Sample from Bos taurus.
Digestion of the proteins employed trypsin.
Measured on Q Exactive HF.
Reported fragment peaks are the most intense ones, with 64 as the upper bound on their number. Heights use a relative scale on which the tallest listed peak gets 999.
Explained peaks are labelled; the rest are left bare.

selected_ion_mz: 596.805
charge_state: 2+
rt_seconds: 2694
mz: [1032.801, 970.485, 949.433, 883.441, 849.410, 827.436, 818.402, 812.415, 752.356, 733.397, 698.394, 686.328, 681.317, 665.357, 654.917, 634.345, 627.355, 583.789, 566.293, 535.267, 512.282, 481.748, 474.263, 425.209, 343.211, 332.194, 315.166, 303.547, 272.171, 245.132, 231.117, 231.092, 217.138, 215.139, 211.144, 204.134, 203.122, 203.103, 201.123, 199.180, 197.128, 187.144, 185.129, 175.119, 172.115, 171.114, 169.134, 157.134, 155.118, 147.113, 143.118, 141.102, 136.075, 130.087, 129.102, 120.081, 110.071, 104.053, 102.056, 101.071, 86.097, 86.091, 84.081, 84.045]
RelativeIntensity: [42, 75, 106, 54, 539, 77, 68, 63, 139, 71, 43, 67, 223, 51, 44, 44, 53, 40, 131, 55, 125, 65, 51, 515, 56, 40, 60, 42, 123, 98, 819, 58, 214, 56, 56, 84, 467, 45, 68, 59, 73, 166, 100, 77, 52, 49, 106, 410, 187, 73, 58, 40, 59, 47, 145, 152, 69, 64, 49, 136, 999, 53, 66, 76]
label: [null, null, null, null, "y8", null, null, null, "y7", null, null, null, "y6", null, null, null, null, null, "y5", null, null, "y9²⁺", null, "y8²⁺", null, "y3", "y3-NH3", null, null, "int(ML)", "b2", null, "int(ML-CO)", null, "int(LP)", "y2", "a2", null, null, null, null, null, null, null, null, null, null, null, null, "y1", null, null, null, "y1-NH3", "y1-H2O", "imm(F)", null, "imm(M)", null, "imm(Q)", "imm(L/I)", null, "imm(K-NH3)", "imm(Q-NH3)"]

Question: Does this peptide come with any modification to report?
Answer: The answer is yes: deamidation on N6.

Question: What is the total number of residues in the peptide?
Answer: 11 residues in total.

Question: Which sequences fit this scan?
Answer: VMLPAN[Deamidated]SFQGK, probability 99%

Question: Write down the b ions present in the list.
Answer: b2.